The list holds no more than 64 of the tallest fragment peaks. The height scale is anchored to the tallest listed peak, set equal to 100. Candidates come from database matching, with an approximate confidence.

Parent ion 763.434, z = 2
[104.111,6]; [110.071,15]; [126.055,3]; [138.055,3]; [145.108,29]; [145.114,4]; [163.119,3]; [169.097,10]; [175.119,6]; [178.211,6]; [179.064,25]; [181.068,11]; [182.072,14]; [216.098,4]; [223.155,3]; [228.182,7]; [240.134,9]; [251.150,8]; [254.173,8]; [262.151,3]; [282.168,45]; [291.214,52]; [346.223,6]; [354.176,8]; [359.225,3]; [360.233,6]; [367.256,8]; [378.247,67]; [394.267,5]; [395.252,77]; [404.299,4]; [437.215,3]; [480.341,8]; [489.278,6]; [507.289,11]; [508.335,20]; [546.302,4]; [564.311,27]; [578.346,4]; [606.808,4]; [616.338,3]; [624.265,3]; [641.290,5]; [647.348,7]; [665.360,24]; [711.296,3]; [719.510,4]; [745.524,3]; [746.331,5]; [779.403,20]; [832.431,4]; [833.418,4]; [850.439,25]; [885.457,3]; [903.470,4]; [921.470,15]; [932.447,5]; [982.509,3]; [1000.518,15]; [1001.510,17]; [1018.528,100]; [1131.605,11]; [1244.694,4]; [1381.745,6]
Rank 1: [+144.1021]-HLIPAANTGESK[+144.1021]
How sure: secure, 99%
Not ruled out: none in contention
Chemical formula: C61[13C]6H112N18[15N]2O20; Calculated mass: 1524.8504 Da; Protein: 14-3-3 protein epsilon (Ywhae, P62259); Residues: 107-118; Taxon: Mus musculus
Marked peaks: y9+ at 1018.528, b2+ at 395.252, y2+ at 378.247, y1+ at 291.214, b1+ at 282.168, intact tag at 145.108, y4+ at 564.311, y7+ at 850.439, y5+ at 665.360, b3+ at 508.335, y6+ at 779.403, y9-NH3+ at 1001.510, y9-H2O+ at 1000.518, y8+ at 921.470, immonium H at 110.071, y10+ at 1131.605, y3+ at 507.289, int(PA) at 169.097, int(PAA) at 240.134, int(PAAN) at 354.176, a3+ at 480.341, a1+ at 254.173, a2+ at 367.256, y5-H2O+ at 647.348, y2-H2O+ at 360.233, y3-H2O+ at 489.278, y7-H2O+ at 832.431, y11+ at 1244.694, int(NT) at 216.098, y4-H2O+ at 546.302, y7-NH3+ at 833.418, y8-H2O+ at 903.470

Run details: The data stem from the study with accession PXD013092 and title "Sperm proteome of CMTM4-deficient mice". Origin (species): Mus musculus. Sample details: material: sperm; itraq mix: Cmtm4 knockout and wild type. Proteolysis was carried out with trypsin. Acquisition was done on Q Exactive.